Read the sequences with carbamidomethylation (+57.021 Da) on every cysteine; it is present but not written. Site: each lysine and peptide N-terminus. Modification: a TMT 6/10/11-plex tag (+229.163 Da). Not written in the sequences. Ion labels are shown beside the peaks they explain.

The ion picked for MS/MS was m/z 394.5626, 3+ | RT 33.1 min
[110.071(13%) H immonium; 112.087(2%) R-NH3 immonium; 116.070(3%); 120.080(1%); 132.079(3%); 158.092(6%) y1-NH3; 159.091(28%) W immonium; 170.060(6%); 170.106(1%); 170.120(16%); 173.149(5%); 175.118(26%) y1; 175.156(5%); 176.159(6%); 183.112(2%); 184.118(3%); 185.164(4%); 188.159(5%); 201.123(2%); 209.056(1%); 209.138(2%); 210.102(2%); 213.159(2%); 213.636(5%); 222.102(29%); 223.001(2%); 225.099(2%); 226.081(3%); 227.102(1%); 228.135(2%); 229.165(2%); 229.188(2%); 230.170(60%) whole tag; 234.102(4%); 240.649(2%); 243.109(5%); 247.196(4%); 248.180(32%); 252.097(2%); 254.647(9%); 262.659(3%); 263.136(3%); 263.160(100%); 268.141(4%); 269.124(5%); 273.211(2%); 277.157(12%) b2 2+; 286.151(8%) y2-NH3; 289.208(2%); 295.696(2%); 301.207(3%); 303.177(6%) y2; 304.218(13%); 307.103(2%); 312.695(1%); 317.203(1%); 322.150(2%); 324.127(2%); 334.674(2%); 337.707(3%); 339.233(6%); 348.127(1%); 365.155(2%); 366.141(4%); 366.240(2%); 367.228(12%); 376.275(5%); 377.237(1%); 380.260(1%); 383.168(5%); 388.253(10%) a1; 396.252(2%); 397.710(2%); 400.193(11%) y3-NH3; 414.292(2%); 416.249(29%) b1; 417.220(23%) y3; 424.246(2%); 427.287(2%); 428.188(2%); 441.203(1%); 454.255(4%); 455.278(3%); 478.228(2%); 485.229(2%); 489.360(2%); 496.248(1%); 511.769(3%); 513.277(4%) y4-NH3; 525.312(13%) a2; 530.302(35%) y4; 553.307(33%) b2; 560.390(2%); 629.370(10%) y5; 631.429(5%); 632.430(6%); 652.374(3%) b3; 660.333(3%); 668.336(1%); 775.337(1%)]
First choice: WHVINQR, high
Calculated mass: 1180.6668 Da
Error: -0.7 ppm
Matched intensity: 45%
Protein match: Exportin-5 (Xpo5, Q924C1)
Location: 931-937
Observed mass: 1180.666 Da
Residues whose order the peaks leave open: none

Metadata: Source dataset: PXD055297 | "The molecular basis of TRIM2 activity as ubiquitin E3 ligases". The study covers Homo sapiens and Mus musculus. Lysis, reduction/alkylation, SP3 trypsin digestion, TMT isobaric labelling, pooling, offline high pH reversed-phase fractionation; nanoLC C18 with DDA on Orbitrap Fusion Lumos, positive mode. Sample details: method: TMT isobaric labelling, high pH reversed-phase fractionation, nanoLC-MS/MS DDA; fraction: fraction 3. Digestion enzyme: trypsin. Method used for fragmentation: HCD.